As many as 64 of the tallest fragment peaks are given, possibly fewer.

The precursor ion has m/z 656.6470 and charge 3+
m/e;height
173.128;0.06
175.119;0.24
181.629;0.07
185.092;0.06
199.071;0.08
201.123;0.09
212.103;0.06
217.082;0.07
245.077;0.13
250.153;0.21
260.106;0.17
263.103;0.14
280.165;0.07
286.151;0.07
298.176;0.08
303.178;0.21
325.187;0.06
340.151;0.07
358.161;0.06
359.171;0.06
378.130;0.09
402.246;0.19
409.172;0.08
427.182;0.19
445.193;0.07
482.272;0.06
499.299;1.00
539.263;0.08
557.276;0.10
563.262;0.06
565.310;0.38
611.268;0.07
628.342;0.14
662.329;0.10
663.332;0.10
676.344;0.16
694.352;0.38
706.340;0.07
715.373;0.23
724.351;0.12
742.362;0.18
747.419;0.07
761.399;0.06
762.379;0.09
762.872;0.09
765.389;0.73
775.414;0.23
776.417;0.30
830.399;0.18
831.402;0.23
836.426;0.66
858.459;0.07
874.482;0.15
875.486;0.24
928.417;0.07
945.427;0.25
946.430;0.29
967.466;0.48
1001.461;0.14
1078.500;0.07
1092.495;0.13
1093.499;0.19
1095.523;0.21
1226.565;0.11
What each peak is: int LS-CO at 173.128, y1 at 175.119, int SP at 185.092, int LS at 201.123, a2 at 217.082, b2 at 245.077, int MQ at 260.106, int LSP-H2O at 280.165, y2-NH3 at 286.151, int LSP at 298.176, y2 at 303.178, b3-H2O at 340.151, b3 at 358.161, y3 at 402.246, b4-H2O at 427.182, b4 at 445.193, y9-H2O^2+ at 539.263, int PSIMQ at 557.276, y4 at 565.310, b6-H2O at 611.268, y5-H2O at 676.344, y5 at 694.352, b7-H2O at 724.351, b7 at 742.362, y6 at 765.389, y7 at 836.426, y8 at 967.466, b9 at 1001.461, y9-NH3 at 1078.500, y9 at 1095.523, y10 at 1226.565
Match: EDLSPSIMQMAAEYVQR
Probability correct: 0.99
Modifications: none
Elemental formula: C83H134N22O29S2
Mass error: +3.2 ppm
Matched intensity: 52%
Order taken from the database: E1-D2, P5-I7

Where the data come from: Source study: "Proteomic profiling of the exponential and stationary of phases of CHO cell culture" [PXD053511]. The sample material stems from Cricetulus griseus. A non-antibody-producing CHO-K1GS cell line was grown in shake flasks to compare the proteome of exponential and stationary growth phases. Cells were harvested at 96 h (exponential, n = 4 flasks) and at 168 h (stationary, n = 4 flasks) after seeding. Sample details: strain: CHO-K1GS (non-antibody producing); material: cell pellet; medium: CD FortiCHO with 4 mM L-glutamine; treatment: cycloheximide before harvest; dose: 100 µg/ml for 5 min; time: 96 h (exponential phase). Digested with trypsin. Instrument: Orbitrap Eclipse (fragmentation by HCD).